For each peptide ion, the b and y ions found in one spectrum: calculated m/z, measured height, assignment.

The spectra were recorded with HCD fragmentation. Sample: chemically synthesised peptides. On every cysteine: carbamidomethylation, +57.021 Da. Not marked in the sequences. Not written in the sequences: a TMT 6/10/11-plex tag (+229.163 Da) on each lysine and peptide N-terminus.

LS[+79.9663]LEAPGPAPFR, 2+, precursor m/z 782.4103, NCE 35
175.119 / 47 y1; 322.187 / 3 y2; 343.254 / 85 b1; 419.240 / 30 y3; 510.253 / 12 b2; 587.330 / 13 y5; 623.337 / 3 b3; 644.352 / 8 y6; 741.404 / 100 y7; 752.379 / 25 b4
812.441 / 90 y8; 823.416 / 26 b5; 941.484 / 35 y9; 977.491 / 7 b7; 1054.568 / 47 y10; 1145.581 / 7 b9

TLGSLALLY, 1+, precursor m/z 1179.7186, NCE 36
331.218 / 28 b1; 444.302 / 18 b2; 501.323 / 23 b3; 588.355 / 69 b4; 701.440 / 69 b5; 772.477 / 100 b6; 885.561 / 32 b7; 998.645 / 6 b8

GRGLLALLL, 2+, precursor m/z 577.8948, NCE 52
132.102 / 20 y1; 245.186 / 22 y2; 287.192 / 16 b1; 307.203 / 58 b4++; 363.745 / 100 b5++; 399.263 / 56 b6++; 443.293 / 27 b2; 455.805 / 9 b7++; 500.314 / 16 b3; 613.398 / 51 b4
726.482 / 89 b5; 797.519 / 60 b6

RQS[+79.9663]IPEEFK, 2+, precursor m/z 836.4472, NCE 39
376.276 / 48 y1; 386.271 / 60 b1; 514.330 / 18 b2; 523.344 / 47 y2; 652.387 / 25 y3; 781.429 / 9 y4; 878.482 / 100 y5; 991.566 / 15 y6

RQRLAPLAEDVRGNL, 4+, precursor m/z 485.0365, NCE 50
132.102 / 11 y1; 193.639 / 8 b1++; 224.149 / 72 b3+++; 246.145 / 3 y2; 257.669 / 4 b2++; 261.843 / 34 b4+++; 285.522 / 44 b5+++; 303.166 / 2 y3; 317.873 / 100 b6+++; 335.719 / 82 b3++
355.568 / 7 b7+++; 386.271 / 14 b1; 392.261 / 42 b4++; 427.780 / 42 b5++; 459.267 / 16 y4; 476.306 / 40 b6++; 514.330 / 9 b2; 532.848 / 23 b7++; 558.336 / 64 y5; 568.367 / 5 b8++
632.888 / 7 b9++; 670.431 / 4 b3; 673.363 / 20 y6; 690.401 / 9 b10++; 802.405 / 8 y7; 873.442 / 5 y8; 951.605 / 2 b6